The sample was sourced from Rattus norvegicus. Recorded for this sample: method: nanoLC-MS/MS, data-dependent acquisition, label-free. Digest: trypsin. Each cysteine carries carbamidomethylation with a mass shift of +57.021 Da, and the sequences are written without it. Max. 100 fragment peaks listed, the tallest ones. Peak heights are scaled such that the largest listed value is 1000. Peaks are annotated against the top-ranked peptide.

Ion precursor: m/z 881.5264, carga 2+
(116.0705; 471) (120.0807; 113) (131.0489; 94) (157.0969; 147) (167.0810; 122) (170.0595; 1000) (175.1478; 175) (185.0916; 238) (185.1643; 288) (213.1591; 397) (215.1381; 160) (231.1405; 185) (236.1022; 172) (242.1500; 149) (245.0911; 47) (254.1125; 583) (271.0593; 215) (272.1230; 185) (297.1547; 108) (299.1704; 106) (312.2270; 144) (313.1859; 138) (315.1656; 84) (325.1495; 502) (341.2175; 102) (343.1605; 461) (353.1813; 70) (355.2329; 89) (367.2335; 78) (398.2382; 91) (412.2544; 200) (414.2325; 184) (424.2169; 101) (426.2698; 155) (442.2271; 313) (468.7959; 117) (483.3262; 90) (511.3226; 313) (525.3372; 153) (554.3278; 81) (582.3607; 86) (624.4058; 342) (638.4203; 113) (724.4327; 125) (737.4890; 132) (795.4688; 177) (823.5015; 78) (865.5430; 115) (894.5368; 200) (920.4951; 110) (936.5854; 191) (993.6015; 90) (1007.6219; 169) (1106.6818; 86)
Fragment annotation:
116.0705 → y1 +P
215.1381 → y2 +V
213.1591 → b2 +IV
312.2270 → b3 +V
511.3226 → b6 +AGA
624.4058 → b7 +L
737.4890 → b8 +L
865.5430 → b9 +Q
936.5854 → b10 +A
1007.6219 → b11 +A
1106.6818 → b12 +V
442.2271 → y5-18
185.1643 → a2
483.3262 → a6
242.1500 → int(GAL)
254.1125 → int(PSS-18)
272.1230 → int(PSS)
299.1704 → int(VAGA)
313.1859 → int(LQA)
341.2175 → int(AAVV)
343.1605 → int(PSSA)
355.2329 → int(LLQ)
367.2335 → int(AVVP)
426.2698 → int(ALLQ)
Matches:
- IVVAGALLQAAVVPSSAVP | 0.99
Molecular formula: C81H140N20O23 | Calculated monoisotopic mass: 1761.0400 Da | Error: -1.0 ppm | Bonds covered: 11 of 18 | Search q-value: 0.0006 | Protein match: Deoxyribonuclease-1 (Dnase1, P21704) | Measured neutral mass: 1761.038 Da | Termini: one end was not made by the enzyme